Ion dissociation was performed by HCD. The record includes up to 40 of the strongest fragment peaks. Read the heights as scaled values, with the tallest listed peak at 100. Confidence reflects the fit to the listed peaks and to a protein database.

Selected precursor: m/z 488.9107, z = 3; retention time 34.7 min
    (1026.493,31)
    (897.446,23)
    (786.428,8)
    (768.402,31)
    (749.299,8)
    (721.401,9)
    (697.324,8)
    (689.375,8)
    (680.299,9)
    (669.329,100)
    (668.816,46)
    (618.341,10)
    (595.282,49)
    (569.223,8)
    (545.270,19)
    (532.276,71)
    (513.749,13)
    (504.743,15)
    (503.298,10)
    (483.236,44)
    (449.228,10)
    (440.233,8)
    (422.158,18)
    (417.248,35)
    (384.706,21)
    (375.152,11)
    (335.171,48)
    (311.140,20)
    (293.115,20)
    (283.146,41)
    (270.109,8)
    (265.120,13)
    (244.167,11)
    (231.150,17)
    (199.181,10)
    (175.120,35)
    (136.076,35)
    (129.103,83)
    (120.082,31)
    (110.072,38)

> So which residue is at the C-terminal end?
R (arginine).

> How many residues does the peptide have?
It has 11 residues.

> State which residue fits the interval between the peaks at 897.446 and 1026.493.
The spacing of 129.047 matches glutamate (E), whose residue mass is 129.043.

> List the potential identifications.
1. KFYEEVHDLER - 0.99

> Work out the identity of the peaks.
m/z 110.072: immonium H
m/z 120.082: immonium F
m/z 136.076: immonium Y
m/z 175.120: y_1
m/z 265.120: internal-YE-CO
m/z 283.146: internal-FY-CO
m/z 293.115: internal-YE
m/z 311.140: internal-FY
m/z 335.171: y_5(2+)
m/z 384.706: y_6(2+)
m/z 417.248: y_3
m/z 422.158: internal-YEE
m/z 449.228: y_7(2+)
m/z 483.236: precursor-NH3(3+)
m/z 504.743: y_8-H2O(2+)
m/z 513.749: y_8(2+)
m/z 532.276: y_4
m/z 595.282: y_9(2+)
m/z 668.816: y_10(2+)
m/z 669.329: y_5
m/z 680.299: b_5-NH3
m/z 697.324: b_5
m/z 768.402: y_6
m/z 897.446: y_7
m/z 1026.493: y_8

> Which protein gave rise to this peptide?
Nucleosome assembly protein 1-like 4 (NAP1L4, Q99733), residues 83 to 93 (other genes whose proteins hold it: 1).

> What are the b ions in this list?
b5.

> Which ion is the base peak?
You are looking at y_5 at m/z 669.329, which corresponds to the last 5 residues (HDLER), charge 1+.